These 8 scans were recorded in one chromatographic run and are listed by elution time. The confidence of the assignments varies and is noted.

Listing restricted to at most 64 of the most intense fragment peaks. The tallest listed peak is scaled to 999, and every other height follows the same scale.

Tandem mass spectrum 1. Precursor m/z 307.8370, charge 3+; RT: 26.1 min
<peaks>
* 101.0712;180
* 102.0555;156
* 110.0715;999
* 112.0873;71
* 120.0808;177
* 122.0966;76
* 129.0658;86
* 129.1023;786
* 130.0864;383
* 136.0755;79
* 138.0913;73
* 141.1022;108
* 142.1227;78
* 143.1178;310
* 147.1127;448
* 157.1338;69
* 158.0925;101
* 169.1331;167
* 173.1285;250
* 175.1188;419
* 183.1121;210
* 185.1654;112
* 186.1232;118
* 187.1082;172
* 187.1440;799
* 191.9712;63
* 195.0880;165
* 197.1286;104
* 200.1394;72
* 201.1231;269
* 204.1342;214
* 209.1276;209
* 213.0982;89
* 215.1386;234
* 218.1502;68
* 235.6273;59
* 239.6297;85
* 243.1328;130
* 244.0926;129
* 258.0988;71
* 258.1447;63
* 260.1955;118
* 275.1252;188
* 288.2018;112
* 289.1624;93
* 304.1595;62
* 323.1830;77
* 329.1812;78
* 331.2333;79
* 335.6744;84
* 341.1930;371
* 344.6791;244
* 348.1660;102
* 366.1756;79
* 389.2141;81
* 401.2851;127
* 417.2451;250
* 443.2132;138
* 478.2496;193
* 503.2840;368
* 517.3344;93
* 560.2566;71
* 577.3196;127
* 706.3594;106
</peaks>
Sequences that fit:
  TLEVHHGK isolated at M+1 | very strong, 99%
Fragment matches:
<peaks>
* 101.0712;180 = ?
* 102.0555;156 = imm(E)
* 110.0715;999 = imm(H)
* 112.0873;71 = ?
* 120.0808;177 = ?
* 122.0966;76 = ?
* 129.0658;86 = ?
* 129.1023;786 = y1-H2O
* 130.0864;383 = y1-NH3
* 136.0755;79 = ?
* 138.0913;73 = ?
* 141.1022;108 = ?
* 142.1227;78 = ?
* 143.1178;310 = ?
* 147.1127;448 = y1
* 157.1338;69 = ?
* 158.0925;101 = ?
* 169.1331;167 = ?
* 173.1285;250 = ?
* 175.1188;419 = ?
* 183.1121;210 = ?
* 185.1654;112 = ?
* 186.1232;118 = y2-H2O
* 187.1082;172 = y2-NH3
* 187.1440;799 = a2
* 191.9712;63 = ?
* 195.0880;165 = ?
* 197.1286;104 = b2-H2O
* 200.1394;72 = ?
* 201.1231;269 = ?
* 204.1342;214 = y2
* 209.1276;209 = ?
* 213.0982;89 = ?
* 215.1386;234 = b2
* 218.1502;68 = ?
* 235.6273;59 = ?
* 239.6297;85 = y4++
* 243.1328;130 = ?
* 244.0926;129 = ?
* 258.0988;71 = ?
* 258.1447;63 = ?
* 260.1955;118 = ?
* 275.1252;188 = ?
* 288.2018;112 = ?
* 289.1624;93 = y5++
* 304.1595;62 = ?
* 323.1830;77 = y3-H2O
* 329.1812;78 = ?
* 331.2333;79 = ?
* 335.6744;84 = ?
* 341.1930;371 = y3
* 344.6791;244 = y6-H2O++
* 348.1660;102 = internal EVH-H2O
* 366.1756;79 = internal EVH
* 389.2141;81 = ?
* 401.2851;127 = ?
* 417.2451;250 = ?
* 443.2132;138 = ?
* 478.2496;193 = y4
* 503.2840;368 = ?
* 517.3344;93 = ?
* 560.2566;71 = ?
* 577.3196;127 = y5
* 706.3594;106 = y6
</peaks>

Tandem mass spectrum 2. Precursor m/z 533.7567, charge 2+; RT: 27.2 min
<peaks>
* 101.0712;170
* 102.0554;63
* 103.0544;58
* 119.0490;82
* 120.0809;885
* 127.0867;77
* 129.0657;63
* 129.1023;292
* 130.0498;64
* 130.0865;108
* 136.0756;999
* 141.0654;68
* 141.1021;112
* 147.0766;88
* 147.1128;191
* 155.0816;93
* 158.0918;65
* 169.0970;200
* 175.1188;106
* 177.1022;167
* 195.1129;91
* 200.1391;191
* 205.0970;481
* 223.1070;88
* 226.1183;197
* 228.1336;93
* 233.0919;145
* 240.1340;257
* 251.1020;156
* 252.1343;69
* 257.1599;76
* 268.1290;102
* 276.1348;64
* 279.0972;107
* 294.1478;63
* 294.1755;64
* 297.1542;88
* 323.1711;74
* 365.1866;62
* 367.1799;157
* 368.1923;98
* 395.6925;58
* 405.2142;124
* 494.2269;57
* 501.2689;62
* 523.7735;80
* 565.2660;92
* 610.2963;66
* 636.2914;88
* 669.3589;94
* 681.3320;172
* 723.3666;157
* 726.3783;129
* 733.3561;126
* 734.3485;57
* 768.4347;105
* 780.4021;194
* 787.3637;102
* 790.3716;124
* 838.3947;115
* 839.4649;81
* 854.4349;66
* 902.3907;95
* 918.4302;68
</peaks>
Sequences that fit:
  FGAGPAAEAM[Oxidation]K isolated at M+1 | very strong, 99%
Fragment matches:
<peaks>
* 101.0712;170 = ?
* 102.0554;63 = imm(E)
* 103.0544;58 = ?
* 119.0490;82 = ?
* 120.0809;885 = imm(F)
* 127.0867;77 = ?
* 129.0657;63 = ?
* 129.1023;292 = y1-H2O
* 130.0498;64 = ?
* 130.0865;108 = y1-NH3
* 136.0756;999 = ?
* 141.0654;68 = ?
* 141.1021;112 = ?
* 147.0766;88 = ?
* 147.1128;191 = y1
* 155.0816;93 = ?
* 158.0918;65 = ?
* 169.0970;200 = ?
* 175.1188;106 = ?
* 177.1022;167 = a2
* 195.1129;91 = ?
* 200.1391;191 = ?
* 205.0970;481 = b2
* 223.1070;88 = ?
* 226.1183;197 = internal AGP
* 228.1336;93 = ?
* 233.0919;145 = ?
* 240.1340;257 = internal PAA
* 251.1020;156 = ?
* 252.1343;69 = ?
* 257.1599;76 = ?
* 268.1290;102 = ?
* 276.1348;64 = b3
* 279.0972;107 = ?
* 294.1478;63 = y2
* 294.1755;64 = ?
* 297.1542;88 = internal AGPA
* 323.1711;74 = ?
* 365.1866;62 = y3
* 367.1799;157 = y7++
* 368.1923;98 = ?
* 395.6925;58 = y8++
* 405.2142;124 = ?
* 494.2269;57 = y4
* 501.2689;62 = y5-CH4SO
* 523.7735;80 = ?
* 565.2660;92 = y5
* 610.2963;66 = ?
* 636.2914;88 = y6
* 669.3589;94 = y7-CH4SO
* 681.3320;172 = ?
* 723.3666;157 = ?
* 726.3783;129 = y8-CH4SO
* 733.3561;126 = y7
* 734.3485;57 = ?
* 768.4347;105 = ?
* 780.4021;194 = ?
* 787.3637;102 = ?
* 790.3716;124 = y8
* 838.3947;115 = ?
* 839.4649;81 = ?
* 854.4349;66 = y10-CH4SO
* 902.3907;95 = ?
* 918.4302;68 = y10
</peaks>

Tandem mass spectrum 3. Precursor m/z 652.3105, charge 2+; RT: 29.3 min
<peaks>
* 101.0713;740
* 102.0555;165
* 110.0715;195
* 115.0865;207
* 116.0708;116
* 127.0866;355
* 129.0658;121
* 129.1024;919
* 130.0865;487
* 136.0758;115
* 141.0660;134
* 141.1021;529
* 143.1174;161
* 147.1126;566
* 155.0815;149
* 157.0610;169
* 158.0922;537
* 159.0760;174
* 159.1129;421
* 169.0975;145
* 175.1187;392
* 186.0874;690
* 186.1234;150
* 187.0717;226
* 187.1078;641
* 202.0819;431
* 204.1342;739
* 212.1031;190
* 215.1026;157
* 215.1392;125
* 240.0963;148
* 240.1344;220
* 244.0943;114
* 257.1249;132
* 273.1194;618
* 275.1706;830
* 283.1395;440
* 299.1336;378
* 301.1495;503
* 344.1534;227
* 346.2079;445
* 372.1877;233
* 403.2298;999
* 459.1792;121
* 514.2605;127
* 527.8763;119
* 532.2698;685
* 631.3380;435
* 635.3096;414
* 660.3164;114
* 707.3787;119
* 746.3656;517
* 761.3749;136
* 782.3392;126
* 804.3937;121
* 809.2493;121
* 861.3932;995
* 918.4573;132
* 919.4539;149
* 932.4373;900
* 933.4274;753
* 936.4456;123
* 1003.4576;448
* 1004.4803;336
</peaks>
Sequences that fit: unassigned

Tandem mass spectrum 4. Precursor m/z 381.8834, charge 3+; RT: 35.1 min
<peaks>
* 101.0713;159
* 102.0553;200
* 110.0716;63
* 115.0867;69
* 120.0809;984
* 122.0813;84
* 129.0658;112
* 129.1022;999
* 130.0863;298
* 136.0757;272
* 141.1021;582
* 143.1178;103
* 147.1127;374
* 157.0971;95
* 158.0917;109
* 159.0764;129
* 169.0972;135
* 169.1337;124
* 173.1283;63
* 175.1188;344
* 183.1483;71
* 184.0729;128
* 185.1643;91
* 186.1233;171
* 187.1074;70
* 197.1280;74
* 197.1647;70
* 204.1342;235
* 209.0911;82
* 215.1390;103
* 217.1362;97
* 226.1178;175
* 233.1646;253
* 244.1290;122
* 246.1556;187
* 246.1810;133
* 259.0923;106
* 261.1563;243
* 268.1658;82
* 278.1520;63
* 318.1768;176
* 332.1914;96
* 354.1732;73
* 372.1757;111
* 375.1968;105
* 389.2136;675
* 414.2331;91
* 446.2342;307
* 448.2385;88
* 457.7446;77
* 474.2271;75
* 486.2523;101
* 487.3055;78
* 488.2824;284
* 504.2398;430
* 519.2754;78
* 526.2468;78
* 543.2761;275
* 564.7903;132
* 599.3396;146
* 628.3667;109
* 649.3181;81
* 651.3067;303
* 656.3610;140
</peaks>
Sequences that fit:
  [Carbamidomethyl]-KVEEIVGANK | moderate, 70%
Fragment matches:
<peaks>
* 101.0713;159 = ?
* 102.0553;200 = imm(E)
* 110.0716;63 = ?
* 115.0867;69 = ?
* 120.0809;984 = ?
* 122.0813;84 = ?
* 129.0658;112 = ?
* 129.1022;999 = y1-H2O
* 130.0863;298 = y1-NH3
* 136.0757;272 = ?
* 141.1021;582 = ?
* 143.1178;103 = ?
* 147.1127;374 = y1
* 157.0971;95 = ?
* 158.0917;109 = ?
* 159.0764;129 = ?
* 169.0972;135 = ?
* 169.1337;124 = ?
* 173.1283;63 = ?
* 175.1188;344 = ?
* 183.1483;71 = ?
* 184.0729;128 = ?
* 185.1643;91 = ?
* 186.1233;171 = b1
* 187.1074;70 = ?
* 197.1280;74 = ?
* 197.1647;70 = ?
* 204.1342;235 = ?
* 209.0911;82 = ?
* 215.1390;103 = ?
* 217.1362;97 = ?
* 226.1178;175 = ?
* 233.1646;253 = ?
* 244.1290;122 = y2-NH3
* 246.1556;187 = ?
* 246.1810;133 = ?
* 259.0923;106 = ?
* 261.1563;243 = y2
* 268.1658;82 = b2-NH3
* 278.1520;63 = ?
* 318.1768;176 = ?
* 332.1914;96 = y3
* 354.1732;73 = ?
* 372.1757;111 = internal EEI
* 375.1968;105 = ?
* 389.2136;675 = y4
* 414.2331;91 = b3
* 446.2342;307 = ?
* 448.2385;88 = ?
* 457.7446;77 = ?
* 474.2271;75 = ?
* 486.2523;101 = ?
* 487.3055;78 = ?
* 488.2824;284 = y5
* 504.2398;430 = ?
* 519.2754;78 = ?
* 526.2468;78 = b4-NH3
* 543.2761;275 = b4
* 564.7903;132 = ?
* 599.3396;146 = ?
* 628.3667;109 = a5
* 649.3181;81 = ?
* 651.3067;303 = ?
* 656.3610;140 = b5
</peaks>

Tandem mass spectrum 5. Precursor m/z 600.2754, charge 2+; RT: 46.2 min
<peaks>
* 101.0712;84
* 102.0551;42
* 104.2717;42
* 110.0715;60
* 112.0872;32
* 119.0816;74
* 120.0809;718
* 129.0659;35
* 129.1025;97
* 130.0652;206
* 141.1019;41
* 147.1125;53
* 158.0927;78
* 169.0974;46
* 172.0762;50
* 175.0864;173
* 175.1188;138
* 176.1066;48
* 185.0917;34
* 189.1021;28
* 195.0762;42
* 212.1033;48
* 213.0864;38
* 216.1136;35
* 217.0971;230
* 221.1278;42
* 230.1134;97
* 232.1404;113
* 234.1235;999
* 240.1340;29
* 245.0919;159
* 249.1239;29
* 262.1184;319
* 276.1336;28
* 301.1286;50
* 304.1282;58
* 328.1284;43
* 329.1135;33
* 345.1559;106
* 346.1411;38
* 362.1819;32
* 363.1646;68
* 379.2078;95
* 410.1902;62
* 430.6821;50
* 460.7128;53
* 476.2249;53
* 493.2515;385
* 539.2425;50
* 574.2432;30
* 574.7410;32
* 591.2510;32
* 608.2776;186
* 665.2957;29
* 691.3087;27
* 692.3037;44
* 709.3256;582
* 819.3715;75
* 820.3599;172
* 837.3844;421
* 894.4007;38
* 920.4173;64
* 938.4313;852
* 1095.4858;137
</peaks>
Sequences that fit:
  NFTQTDNFGR | very strong, 99%
Fragment matches:
<peaks>
* 101.0712;84 = imm(Q)
* 102.0551;42 = ?
* 104.2717;42 = ?
* 110.0715;60 = ?
* 112.0872;32 = imm(R-NH3)
* 119.0816;74 = ?
* 120.0809;718 = imm(F)
* 129.0659;35 = ?
* 129.1025;97 = ?
* 130.0652;206 = ?
* 141.1019;41 = ?
* 147.1125;53 = ?
* 158.0927;78 = y1-NH3
* 169.0974;46 = ?
* 172.0762;50 = ?
* 175.0864;173 = ?
* 175.1188;138 = y1
* 176.1066;48 = ?
* 185.0917;34 = ?
* 189.1021;28 = ?
* 195.0762;42 = ?
* 212.1033;48 = internal TQ-H2O
* 213.0864;38 = ?
* 216.1136;35 = ?
* 217.0971;230 = ?
* 221.1278;42 = internal FT-CO
* 230.1134;97 = internal TQ
* 232.1404;113 = y2
* 234.1235;999 = a2
* 240.1340;29 = ?
* 245.0919;159 = b2-NH3
* 249.1239;29 = internal FT
* 262.1184;319 = b2
* 276.1336;28 = ?
* 301.1286;50 = ?
* 304.1282;58 = ?
* 328.1284;43 = ?
* 329.1135;33 = ?
* 345.1559;106 = b3-H2O
* 346.1411;38 = b3-NH3
* 362.1819;32 = y3-NH3
* 363.1646;68 = b3
* 379.2078;95 = y3
* 410.1902;62 = y7-H2O++
* 430.6821;50 = ?
* 460.7128;53 = y8-H2O++
* 476.2249;53 = y4-NH3
* 493.2515;385 = y4
* 539.2425;50 = ?
* 574.2432;30 = ?
* 574.7410;32 = ?
* 591.2510;32 = y5-NH3
* 608.2776;186 = y5
* 665.2957;29 = ?
* 691.3087;27 = y6-H2O
* 692.3037;44 = y6-NH3
* 709.3256;582 = y6
* 819.3715;75 = y7-H2O
* 820.3599;172 = y7-NH3
* 837.3844;421 = y7
* 894.4007;38 = ?
* 920.4173;64 = y8-H2O
* 938.4313;852 = y8
* 1095.4858;137 = ?
</peaks>

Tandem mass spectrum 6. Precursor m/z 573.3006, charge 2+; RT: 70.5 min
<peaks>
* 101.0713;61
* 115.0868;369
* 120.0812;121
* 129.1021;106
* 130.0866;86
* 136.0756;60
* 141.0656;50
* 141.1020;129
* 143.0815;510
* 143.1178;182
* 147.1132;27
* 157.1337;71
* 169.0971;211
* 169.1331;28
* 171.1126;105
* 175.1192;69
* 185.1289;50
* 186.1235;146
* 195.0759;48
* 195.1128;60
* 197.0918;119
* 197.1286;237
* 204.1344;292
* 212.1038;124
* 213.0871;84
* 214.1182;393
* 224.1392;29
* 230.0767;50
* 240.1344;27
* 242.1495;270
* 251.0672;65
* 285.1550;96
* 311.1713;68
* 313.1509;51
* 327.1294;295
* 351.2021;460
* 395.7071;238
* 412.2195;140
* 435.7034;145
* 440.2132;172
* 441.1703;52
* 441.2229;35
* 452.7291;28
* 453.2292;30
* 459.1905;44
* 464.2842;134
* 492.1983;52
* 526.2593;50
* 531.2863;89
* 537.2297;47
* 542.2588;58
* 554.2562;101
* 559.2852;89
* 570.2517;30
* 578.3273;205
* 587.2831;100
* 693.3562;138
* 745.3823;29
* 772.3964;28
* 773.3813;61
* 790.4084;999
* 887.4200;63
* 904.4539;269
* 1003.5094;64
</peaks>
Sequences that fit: unidentified

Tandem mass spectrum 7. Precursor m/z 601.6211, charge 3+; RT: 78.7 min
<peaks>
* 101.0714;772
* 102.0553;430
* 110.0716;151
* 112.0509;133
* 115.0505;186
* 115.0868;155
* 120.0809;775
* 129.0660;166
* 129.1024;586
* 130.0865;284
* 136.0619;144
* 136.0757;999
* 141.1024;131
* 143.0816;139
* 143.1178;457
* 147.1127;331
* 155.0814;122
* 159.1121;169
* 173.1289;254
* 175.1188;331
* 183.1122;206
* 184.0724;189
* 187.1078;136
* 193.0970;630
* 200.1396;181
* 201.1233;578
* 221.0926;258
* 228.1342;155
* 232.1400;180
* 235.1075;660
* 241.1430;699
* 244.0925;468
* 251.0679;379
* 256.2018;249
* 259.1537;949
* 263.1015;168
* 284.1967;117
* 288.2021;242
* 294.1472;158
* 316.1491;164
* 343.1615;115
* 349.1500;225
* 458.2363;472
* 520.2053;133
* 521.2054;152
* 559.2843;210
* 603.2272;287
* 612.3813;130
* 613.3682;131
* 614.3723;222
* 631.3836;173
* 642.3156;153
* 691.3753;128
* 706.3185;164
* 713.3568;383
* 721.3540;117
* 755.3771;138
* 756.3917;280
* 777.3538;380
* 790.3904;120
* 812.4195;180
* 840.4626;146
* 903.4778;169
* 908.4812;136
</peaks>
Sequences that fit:
  GYQVTVDYVAM[Oxidation]TPEGR isolated at M+1 | very strong, 99%
Fragment matches:
<peaks>
* 101.0714;772 = imm(Q)
* 102.0553;430 = imm(E)
* 110.0716;151 = ?
* 112.0509;133 = ?
* 115.0505;186 = ?
* 115.0868;155 = ?
* 120.0809;775 = ?
* 129.0660;166 = ?
* 129.1024;586 = ?
* 130.0865;284 = ?
* 136.0619;144 = ?
* 136.0757;999 = imm(Y)
* 141.1024;131 = ?
* 143.0816;139 = ?
* 143.1178;457 = ?
* 147.1127;331 = ?
* 155.0814;122 = ?
* 159.1121;169 = ?
* 173.1289;254 = ?
* 175.1188;331 = y1
* 183.1122;206 = ?
* 184.0724;189 = ?
* 187.1078;136 = ?
* 193.0970;630 = a2
* 200.1396;181 = ?
* 201.1233;578 = ?
* 221.0926;258 = b2
* 228.1342;155 = ?
* 232.1400;180 = y2
* 235.1075;660 = ?
* 241.1430;699 = ?
* 244.0925;468 = ?
* 251.0679;379 = ?
* 256.2018;249 = ?
* 259.1537;949 = ?
* 263.1015;168 = ?
* 284.1967;117 = ?
* 288.2021;242 = ?
* 294.1472;158 = ?
* 316.1491;164 = internal TVD
* 343.1615;115 = ?
* 349.1500;225 = b3
* 458.2363;472 = y4
* 520.2053;133 = ?
* 521.2054;152 = ?
* 559.2843;210 = y5
* 603.2272;287 = ?
* 612.3813;130 = ?
* 613.3682;131 = ?
* 614.3723;222 = ?
* 631.3836;173 = ?
* 642.3156;153 = y6-CH4SO
* 691.3753;128 = ?
* 706.3185;164 = y6
* 713.3568;383 = y7-CH4SO
* 721.3540;117 = ?
* 755.3771;138 = ?
* 756.3917;280 = ?
* 777.3538;380 = y7
* 790.3904;120 = ?
* 812.4195;180 = ?
* 840.4626;146 = ?
* 903.4778;169 = ?
* 908.4812;136 = ?
</peaks>

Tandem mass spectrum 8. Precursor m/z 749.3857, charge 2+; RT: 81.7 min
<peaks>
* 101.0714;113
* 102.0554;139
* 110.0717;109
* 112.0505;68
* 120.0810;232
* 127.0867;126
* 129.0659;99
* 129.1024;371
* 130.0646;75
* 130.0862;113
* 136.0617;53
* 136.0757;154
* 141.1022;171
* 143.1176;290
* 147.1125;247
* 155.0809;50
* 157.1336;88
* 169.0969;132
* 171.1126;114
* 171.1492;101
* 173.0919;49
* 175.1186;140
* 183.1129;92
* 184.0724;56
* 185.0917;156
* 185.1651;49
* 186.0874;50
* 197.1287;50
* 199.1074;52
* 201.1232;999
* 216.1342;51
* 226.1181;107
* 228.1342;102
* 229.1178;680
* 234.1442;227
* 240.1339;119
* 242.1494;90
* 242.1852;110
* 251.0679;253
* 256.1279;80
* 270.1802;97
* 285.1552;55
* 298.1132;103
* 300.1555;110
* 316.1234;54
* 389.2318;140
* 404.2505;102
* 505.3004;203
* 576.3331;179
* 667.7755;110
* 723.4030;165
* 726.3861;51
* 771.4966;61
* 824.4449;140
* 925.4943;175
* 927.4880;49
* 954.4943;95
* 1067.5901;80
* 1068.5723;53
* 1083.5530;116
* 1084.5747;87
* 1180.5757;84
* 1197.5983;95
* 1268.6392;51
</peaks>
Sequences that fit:
  DLANGTTTFATGLSK isolated at M+1 | very strong, 99%
Fragment matches:
<peaks>
* 101.0714;113 = ?
* 102.0554;139 = ?
* 110.0717;109 = ?
* 112.0505;68 = ?
* 120.0810;232 = imm(F)
* 127.0867;126 = ?
* 129.0659;99 = ?
* 129.1024;371 = y1-H2O
* 130.0646;75 = ?
* 130.0862;113 = y1-NH3
* 136.0617;53 = ?
* 136.0757;154 = ?
* 141.1022;171 = ?
* 143.1176;290 = internal GL-CO
* 147.1125;247 = y1
* 155.0809;50 = internal AT-H2O
* 157.1336;88 = ?
* 169.0969;132 = ?
* 171.1126;114 = internal GL
* 171.1492;101 = ?
* 173.0919;49 = internal AT
* 175.1186;140 = ?
* 183.1129;92 = ?
* 184.0724;56 = ?
* 185.0917;156 = ?
* 185.1651;49 = ?
* 186.0874;50 = internal AN
* 197.1287;50 = ?
* 199.1074;52 = ?
* 201.1232;999 = a2
* 216.1342;51 = y2-H2O
* 226.1181;107 = ?
* 228.1342;102 = ?
* 229.1178;680 = b2
* 234.1442;227 = y2
* 240.1339;119 = ?
* 242.1494;90 = ?
* 242.1852;110 = ?
* 251.0679;253 = ?
* 256.1279;80 = ?
* 270.1802;97 = ?
* 285.1552;55 = ?
* 298.1132;103 = ?
* 300.1555;110 = b3
* 316.1234;54 = ?
* 389.2318;140 = ?
* 404.2505;102 = y4
* 505.3004;203 = y5
* 576.3331;179 = y6
* 667.7755;110 = ?
* 723.4030;165 = y7
* 726.3861;51 = ?
* 771.4966;61 = ?
* 824.4449;140 = y8
* 925.4943;175 = y9
* 927.4880;49 = ?
* 954.4943;95 = ?
* 1067.5901;80 = ?
* 1068.5723;53 = ?
* 1083.5530;116 = y11
* 1084.5747;87 = ?
* 1180.5757;84 = y12-NH3
* 1197.5983;95 = y12
* 1268.6392;51 = y13
</peaks>

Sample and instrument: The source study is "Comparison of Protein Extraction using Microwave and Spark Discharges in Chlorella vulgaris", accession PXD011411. Derived from Chlorella vulgaris. Pellets bead-homogenised in TRIS/NaCl/TCEP buffer with CHAPS rinse; acetone precipitation, TCEP reduction, iodoacetamide alkylation, trypsin digestion, C18 stage-tip desalting; nano-LC reversed-phase C18 245 min gradient on Q Exactive, DDA Top10 HCD, label-free. Sample conditions: material: whole cells; treatment: spark discharge; extract: pellet; time: directly processed. Digestion was done with trypsin. Note that the data were acquired on Q Exactive with HCD fragmentation.